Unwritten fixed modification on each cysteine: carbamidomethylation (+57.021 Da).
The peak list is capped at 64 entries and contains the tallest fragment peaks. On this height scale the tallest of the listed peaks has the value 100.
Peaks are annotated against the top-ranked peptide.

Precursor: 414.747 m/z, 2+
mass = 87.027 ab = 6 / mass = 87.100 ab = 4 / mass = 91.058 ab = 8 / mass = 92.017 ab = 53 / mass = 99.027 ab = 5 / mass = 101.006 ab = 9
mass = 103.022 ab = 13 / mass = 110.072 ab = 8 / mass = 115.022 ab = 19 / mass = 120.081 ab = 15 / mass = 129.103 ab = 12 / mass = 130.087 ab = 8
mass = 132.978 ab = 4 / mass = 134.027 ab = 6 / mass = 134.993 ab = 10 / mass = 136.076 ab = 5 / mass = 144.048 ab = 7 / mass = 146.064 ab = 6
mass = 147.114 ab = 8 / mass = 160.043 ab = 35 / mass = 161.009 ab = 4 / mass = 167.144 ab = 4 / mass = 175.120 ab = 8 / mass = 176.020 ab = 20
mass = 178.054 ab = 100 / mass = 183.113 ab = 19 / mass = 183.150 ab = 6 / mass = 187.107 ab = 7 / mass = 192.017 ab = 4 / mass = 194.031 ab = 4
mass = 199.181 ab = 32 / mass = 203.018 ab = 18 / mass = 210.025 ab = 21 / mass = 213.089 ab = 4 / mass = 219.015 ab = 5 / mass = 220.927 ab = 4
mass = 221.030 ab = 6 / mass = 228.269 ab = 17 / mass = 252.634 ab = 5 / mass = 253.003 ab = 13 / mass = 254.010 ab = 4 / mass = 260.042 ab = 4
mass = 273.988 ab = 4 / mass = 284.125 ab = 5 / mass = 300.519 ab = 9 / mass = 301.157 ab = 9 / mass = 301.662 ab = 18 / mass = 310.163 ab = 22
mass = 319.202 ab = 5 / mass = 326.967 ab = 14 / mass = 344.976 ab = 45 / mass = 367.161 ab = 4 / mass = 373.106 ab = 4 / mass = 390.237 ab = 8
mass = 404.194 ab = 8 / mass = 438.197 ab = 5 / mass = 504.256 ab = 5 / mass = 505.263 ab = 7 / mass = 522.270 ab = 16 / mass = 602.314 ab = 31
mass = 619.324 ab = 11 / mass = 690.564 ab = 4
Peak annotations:
* 147.11 = y1+
* 319.20 = y3+
* 390.24 = y4+
* 505.26 = y5+
* 602.31 = y6+
* 301.66 = y6++
* 129.10 = y1-H2O+
* 130.09 = y1-NH3+
* 187.11 = y4-NH3++
* 199.18 = a2+
Assignment: LLPDATAK
Est. probability: 98%
PTMs: none | Elemental formula: C37H65N9O12 | Matched intensity: 17% | Backbone bonds with an ion: 5 of 7 | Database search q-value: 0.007 | Protein match: Small ribosomal subunit protein eS1 (LOC112458254, A0A6J1Q5T3) | Residues: 191-198 | Observed mass: 827.479 Da | Stretches of unproven order: T6-A7

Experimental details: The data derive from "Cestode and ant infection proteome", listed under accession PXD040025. This sample is of Temnothorax nylanderi origin. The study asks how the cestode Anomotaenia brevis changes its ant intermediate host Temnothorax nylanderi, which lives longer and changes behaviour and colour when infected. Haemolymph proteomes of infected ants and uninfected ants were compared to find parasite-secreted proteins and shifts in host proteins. Haemolymph in ammonium bicarbonate, reduced (DTT), alkylated (iodoacetamide), LysC/trypsin digested, C18 StageTip; nanoLC 50 cm C18, 90 min gradient, Orbitrap Exploris 480 Top20 DDA with HCD. Proteolysis was carried out with trypsin. Fragmentation type: HCD.